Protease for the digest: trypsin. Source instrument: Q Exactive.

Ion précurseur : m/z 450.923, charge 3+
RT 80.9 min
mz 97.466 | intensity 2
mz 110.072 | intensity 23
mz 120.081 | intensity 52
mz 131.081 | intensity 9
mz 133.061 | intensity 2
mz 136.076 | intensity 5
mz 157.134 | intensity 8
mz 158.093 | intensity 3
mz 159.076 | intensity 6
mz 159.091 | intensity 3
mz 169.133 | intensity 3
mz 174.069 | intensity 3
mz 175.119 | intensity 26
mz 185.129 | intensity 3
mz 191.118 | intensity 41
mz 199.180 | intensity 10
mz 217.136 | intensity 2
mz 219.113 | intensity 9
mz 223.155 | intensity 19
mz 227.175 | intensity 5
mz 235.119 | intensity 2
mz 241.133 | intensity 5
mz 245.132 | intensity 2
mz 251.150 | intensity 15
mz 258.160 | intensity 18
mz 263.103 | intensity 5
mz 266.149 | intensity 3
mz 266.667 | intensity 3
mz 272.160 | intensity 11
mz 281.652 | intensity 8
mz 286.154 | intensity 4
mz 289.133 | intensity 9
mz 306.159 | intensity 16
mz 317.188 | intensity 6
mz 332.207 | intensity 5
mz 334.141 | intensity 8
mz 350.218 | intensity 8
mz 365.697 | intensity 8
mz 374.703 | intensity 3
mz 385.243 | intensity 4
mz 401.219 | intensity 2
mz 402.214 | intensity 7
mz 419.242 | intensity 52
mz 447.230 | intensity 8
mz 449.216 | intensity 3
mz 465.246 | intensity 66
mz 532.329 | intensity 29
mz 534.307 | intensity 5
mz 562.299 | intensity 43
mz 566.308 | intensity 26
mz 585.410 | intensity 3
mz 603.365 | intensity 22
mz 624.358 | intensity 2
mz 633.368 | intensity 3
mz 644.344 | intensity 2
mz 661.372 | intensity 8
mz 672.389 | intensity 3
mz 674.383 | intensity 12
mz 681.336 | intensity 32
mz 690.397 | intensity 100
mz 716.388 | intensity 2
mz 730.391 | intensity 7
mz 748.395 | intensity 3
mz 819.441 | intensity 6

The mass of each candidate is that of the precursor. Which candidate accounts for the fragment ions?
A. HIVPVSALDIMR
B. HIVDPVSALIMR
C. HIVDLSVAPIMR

The answer is HIVDPVSALIMR, option B. Matched b and y ions by option: 7 for A, 16 for B and 6 for C.

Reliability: 99%
Fragment annotation:
- 110.072: imm H
- 131.081: internal-SA-CO
- 157.134: internal-AL-CO
- 158.093: y1-NH3
- 159.076: internal-SA
- 175.119: y1
- 185.129: internal-AL
- 199.180: internal-LI-CO
- 217.136: internal-IM-CO
- 223.155: a2
- 227.175: internal-LI
- 245.132: internal-IM
- 251.150: b2
- 266.667: y4²⁺
- 272.160: internal-SAL
- 281.652: b5²⁺
- 289.133: y2-NH3
- 306.159: y2
- 332.207: b3-H2O
- 350.218: b3
- 365.697: b7-H2O²⁺
- 374.703: b7²⁺
- 385.243: internal-SALI
- 401.219: b8-H2O²⁺
- 402.214: y3-NH3
- 419.242: y3
- 447.230: b4-H2O
- 465.246: b4
- 532.329: y4
- 534.307: a5
- 562.299: b5
- 603.365: y5
- 633.368: a6
- 661.372: b6
- 672.389: y6-H2O
- 690.397: y6
- 730.391: b7-H2O
- 748.395: b7
- 819.441: b8